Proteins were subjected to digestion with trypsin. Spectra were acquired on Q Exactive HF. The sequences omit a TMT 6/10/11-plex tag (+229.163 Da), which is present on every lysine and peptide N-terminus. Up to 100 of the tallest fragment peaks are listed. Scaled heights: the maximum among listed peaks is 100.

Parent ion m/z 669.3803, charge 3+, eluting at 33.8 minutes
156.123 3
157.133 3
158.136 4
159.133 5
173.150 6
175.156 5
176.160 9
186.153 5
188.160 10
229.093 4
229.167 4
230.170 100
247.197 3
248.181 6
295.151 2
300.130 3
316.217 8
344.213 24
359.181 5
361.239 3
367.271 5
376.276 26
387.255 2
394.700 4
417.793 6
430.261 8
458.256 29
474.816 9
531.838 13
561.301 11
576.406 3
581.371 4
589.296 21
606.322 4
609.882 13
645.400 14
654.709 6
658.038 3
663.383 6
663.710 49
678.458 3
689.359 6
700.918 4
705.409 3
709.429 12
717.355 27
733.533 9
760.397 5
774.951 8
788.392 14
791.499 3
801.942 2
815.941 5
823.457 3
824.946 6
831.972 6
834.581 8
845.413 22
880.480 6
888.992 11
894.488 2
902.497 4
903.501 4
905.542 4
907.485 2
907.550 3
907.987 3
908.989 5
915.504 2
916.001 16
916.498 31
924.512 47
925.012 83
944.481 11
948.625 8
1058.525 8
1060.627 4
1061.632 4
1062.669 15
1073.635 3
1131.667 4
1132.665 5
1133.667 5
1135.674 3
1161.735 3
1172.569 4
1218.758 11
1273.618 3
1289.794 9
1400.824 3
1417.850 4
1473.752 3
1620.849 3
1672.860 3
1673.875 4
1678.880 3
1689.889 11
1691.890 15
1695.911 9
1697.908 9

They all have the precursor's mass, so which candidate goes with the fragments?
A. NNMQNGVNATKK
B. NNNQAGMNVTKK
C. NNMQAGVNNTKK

C - NNMQAGVNNTKK. Matched b and y ions by option: 18 for A, 12 for B and 30 for C.

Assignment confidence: confident
Explained peaks: 376.28 -> y1, 733.53 -> y2, 367.27 -> y2++, 834.58 -> y3, 417.79 -> y3++, 948.63 -> y4, 474.82 -> y4++, 1062.67 -> y5, 531.84 -> y5++, 1161.74 -> y6, 581.37 -> y6++, 1218.76 -> y7, 609.88 -> y7++, 1289.79 -> y8, 645.40 -> y8++, 1417.85 -> y9, 709.43 -> y9++, 774.95 -> y10++, 831.97 -> y11++, 344.21 -> b1, 458.26 -> b2, 589.30 -> b3, 717.36 -> b4, 788.39 -> b5, 845.41 -> b6, 944.48 -> b7, 1058.53 -> b8, 1172.57 -> b9, 1273.62 -> b10, 815.94 -> b11++, 1400.82 -> y9-NH3, 700.92 -> y9-NH3++, 823.46 -> y11-NH3++, 316.22 -> a1, 430.26 -> a2, 561.30 -> a3, 689.36 -> a4, 760.40 -> a5, 916.50 -> a7, 663.38 -> precursor-H2O+++, 663.71 -> precursor-NH3+++, 229.09 -> int. NN, 230.17 -> tag ion